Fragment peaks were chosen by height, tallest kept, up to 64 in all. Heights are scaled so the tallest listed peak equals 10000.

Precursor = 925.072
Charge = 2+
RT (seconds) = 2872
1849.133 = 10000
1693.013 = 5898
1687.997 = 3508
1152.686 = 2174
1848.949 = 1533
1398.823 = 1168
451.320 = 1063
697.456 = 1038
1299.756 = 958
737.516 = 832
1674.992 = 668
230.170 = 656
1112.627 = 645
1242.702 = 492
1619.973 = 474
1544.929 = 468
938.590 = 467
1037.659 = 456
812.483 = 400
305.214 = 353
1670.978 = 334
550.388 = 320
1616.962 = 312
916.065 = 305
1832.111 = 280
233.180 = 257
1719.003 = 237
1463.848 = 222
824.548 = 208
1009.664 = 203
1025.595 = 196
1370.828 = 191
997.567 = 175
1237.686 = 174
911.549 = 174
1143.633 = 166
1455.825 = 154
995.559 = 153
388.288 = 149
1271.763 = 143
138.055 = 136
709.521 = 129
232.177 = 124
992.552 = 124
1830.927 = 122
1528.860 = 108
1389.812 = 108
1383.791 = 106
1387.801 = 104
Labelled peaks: 451.320 -> y1; 550.388 -> y2; 697.456 -> y3; 812.483 -> y4; 911.549 -> y5; 1025.595 -> y6; 1112.627 -> y7; 737.516 -> b1; 824.548 -> b2; 938.590 -> b3; 1037.659 -> b4; 1152.686 -> b5; 1299.756 -> b6; 1398.823 -> b7; 709.521 -> a1; 1009.664 -> a4; 1271.763 -> a6; 1370.828 -> a7; 916.065 -> precursor-H2O(2+); 1849.133 -> precursor; 305.214 -> cleaved tag
Potential peptides: {"(+304.21)-K(+304.21)SNVDFVK(+304.21)": 0.99}
Elemental formula: C66[13C]21H144N14[15N]6O22 | Monoisotopic mass: 1848.1291 Da | Bonds covered: 7 of 7 | Source protein: Heat shock 70 kDa protein 12A (Hspa12a, A0A8I6A691)

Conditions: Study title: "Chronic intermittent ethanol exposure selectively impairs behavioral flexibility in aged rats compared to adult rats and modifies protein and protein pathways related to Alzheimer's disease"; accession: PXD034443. The origin of the sample is Rattus norvegicus. Conditions of this sample: material: hippocampus; time: young adult (8 weeks old at start); tmt mix: ethanol gavage and water gavage rats; fraction: 13. Protein digestion was performed with trypsin. The instrument was Q Exactive HF.